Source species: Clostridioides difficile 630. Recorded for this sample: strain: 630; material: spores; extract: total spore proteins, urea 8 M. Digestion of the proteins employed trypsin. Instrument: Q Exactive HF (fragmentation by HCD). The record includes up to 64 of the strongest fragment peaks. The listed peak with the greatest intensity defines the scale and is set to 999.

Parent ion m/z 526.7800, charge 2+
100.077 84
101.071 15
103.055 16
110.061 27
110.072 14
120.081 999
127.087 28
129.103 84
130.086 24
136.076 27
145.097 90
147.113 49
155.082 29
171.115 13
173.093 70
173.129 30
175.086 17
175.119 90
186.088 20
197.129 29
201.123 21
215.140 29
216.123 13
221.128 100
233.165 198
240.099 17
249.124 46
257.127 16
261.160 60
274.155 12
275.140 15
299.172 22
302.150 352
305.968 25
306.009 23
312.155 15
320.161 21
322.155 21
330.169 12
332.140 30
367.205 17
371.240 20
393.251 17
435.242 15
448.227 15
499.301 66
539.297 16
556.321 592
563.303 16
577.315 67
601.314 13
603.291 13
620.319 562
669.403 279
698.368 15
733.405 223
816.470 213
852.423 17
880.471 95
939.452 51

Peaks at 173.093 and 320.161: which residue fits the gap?
Spacing 147.068 -> phenylalanine (F), residue mass 147.068.

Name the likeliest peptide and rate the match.
ATFLGQIM[Oxidation]R (0.99)

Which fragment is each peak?
101.071 immonium Q; 120.081 immonium F; 145.097 a2+; 155.082 b2-H2O+; 171.115 int LG; 173.093 b2+; 175.119 y1+; 186.088 int GQ; 221.128 int TF-CO; 233.165 int FL-CO; 249.124 int TF; 261.160 int FL; 299.172 int LGQ; 302.150 b3-H2O+; 320.161 b3+; 322.155 y2+; 367.205 y6++; 371.240 y3-CH4SO+; 435.242 y3+; 499.301 y4-CH4SO+; 556.321 y5-CH4SO+; 563.303 y4+; 603.291 y5-NH3+; 620.319 y5+; 669.403 y6-CH4SO+; 733.405 y6+; 816.470 y7-CH4SO+; 880.471 y7+

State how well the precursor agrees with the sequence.
Calculated m/z 526.7815 implies an error of -2.9 ppm.

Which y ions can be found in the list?
y1, y2, y3, y4, y5, y6 and y7.

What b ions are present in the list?
b2 and b3.